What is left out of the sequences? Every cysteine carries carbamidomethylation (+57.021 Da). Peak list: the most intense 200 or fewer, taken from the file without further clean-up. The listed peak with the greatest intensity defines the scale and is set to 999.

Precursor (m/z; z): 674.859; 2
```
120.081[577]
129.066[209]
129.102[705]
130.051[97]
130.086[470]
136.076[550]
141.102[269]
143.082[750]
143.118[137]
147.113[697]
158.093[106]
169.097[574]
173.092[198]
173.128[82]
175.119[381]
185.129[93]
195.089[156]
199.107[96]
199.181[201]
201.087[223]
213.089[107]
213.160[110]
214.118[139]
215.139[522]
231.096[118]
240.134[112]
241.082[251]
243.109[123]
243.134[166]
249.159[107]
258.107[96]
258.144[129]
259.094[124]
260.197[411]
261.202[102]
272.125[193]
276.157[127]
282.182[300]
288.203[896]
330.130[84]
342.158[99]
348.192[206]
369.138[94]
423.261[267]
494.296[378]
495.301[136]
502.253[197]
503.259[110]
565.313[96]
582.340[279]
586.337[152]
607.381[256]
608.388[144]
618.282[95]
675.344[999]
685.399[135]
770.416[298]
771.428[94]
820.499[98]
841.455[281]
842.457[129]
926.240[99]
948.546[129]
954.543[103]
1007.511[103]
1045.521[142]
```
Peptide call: AAEEQNVLAYIK (confident)
Chemical formula: C60H97N15O20
Theoretical neutral mass: 1347.7034 Da
Bonds covered: 9 of 11
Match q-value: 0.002
Protein match: NTF2 and RRM domain-containing protein (KXV57_009001, A0A9P8SR44)
Protein positions: 398-409
Protein's organism: Aspergillus fumigatus
Observed mass: 1347.703 Da
Order taken from the database: N6-V7
Fragment annotation: 147.11 y(1)+, 260.20 y(2)+, 423.26 y(3)+, 494.30 y(4)+, 607.38 y(5)+, 820.50 y(7)+, 948.55 y(8)+, 143.08 b(2)+, 272.13 b(3)+, 129.10 y(1)-H2O+, 130.09 y(1)-NH3+, 330.13 internal-AEE, 348.19 internal-LAY, 136.08 Y immonium, 261.20 y(2)+ 13C, 495.30 y(4)+ 13C, 608.39 y(5)+ 13C

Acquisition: Sample source (organism): Aspergillus fumigatus CEA10. The sample: strain: CEA10; extract: SDS buffer extract. The proteins underwent trypsin digestion. What were the spectra measured on? Q Exactive HF.